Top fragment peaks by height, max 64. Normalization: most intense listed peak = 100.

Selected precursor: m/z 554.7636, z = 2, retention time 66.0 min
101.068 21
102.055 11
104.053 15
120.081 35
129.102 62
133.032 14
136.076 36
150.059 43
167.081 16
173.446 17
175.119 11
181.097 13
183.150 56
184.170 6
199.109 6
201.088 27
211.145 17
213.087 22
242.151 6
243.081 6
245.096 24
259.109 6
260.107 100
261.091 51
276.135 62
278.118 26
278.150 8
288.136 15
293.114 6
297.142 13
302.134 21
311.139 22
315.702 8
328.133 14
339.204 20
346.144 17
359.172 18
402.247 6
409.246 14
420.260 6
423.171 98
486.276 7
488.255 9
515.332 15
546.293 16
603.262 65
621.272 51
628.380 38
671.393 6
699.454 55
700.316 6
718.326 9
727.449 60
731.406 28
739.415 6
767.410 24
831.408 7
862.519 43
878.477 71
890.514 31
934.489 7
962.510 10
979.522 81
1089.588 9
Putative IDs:
1. FQM(+15.99)PTPIQM	confident
Elemental formula: C49H77N11O14S2
Calculated monoisotopic mass: 1107.5093 Da
Error: +3.0 ppm
Intensity explained: 42%
Backbone bonds with an ion: 6 of 8
Protein: Probable ATP-dependent RNA helicase DDX52 (DDX52, Q9Y2R4)
Location: 185-193
Protein's organism: Homo sapiens
Neutral mass: 1107.513 Da
Marked peaks:
y2-H2O	260.107
b3	423.171
b5-H2O	603.262
b2	276.135
b5	621.272
y2-NH3	261.091
y1	150.059
immonium F	120.081
y2	278.118
b7-CH4SO	767.410
int. PIQ	339.204
b3-CH4SO	359.172
int. M(+15.99)PT	346.144
immonium M	104.053
int. M(+15.99)PT-H2O	328.133
int. PTPI	409.246
y4	488.255
b6	718.326
b7	831.408
b2-NH3	259.109
b6-H2O	700.316

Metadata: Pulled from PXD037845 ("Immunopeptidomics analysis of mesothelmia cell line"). Origin (species): Homo sapiens. Take into account that no protease digestion was applied to these peptides. Measured on Orbitrap Fusion.